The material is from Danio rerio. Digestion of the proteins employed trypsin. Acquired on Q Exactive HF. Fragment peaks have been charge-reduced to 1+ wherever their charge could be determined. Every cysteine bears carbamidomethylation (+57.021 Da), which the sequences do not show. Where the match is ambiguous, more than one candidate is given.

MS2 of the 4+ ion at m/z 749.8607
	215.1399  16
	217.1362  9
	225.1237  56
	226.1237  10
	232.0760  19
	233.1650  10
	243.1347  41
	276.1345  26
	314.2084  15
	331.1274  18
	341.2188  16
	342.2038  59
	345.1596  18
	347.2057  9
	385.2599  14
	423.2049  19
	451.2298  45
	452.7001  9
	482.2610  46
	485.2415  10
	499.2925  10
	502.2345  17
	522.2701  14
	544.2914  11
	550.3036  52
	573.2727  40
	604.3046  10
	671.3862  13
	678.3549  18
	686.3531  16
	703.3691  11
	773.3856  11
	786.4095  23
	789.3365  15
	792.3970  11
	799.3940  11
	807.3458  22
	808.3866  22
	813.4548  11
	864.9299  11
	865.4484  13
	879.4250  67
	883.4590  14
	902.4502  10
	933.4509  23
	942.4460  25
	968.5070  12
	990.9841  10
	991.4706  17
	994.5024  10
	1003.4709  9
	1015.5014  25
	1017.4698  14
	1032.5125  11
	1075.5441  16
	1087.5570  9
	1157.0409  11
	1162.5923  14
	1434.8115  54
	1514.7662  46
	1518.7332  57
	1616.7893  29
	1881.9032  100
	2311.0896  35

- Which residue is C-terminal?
  Arginine (R)

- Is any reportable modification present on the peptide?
  Yes, the following: acetylation on the N-terminus.

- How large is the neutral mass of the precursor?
  From (m/z − 1.00728) × 4 we get 2995.414 Da.

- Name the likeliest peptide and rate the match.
  #1 (+42.01)-SLVCAISNEVPEHPCVSPVSNQVFER (prob. 99%)

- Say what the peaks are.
  a2 at 215.14 | b2-18 at 225.12 | CA internal at 232.08 | b2 at 243.13 | a3 at 314.21 | SNE internal at 331.13 | b3 at 342.20 | CAI internal at 345.16 | y3 at 451.23 | b4 at 502.23 | y4 at 550.30 | b5 at 573.27 | y5 at 678.35 | b6 at 686.35 | b7 at 773.39 | y6 at 792.40 | y7 at 879.43 | y17^2+ at 990.98 | y9 at 1075.54 | y10 at 1162.59 | y13 at 1518.73 | y16 at 1881.90 | y20 at 2311.09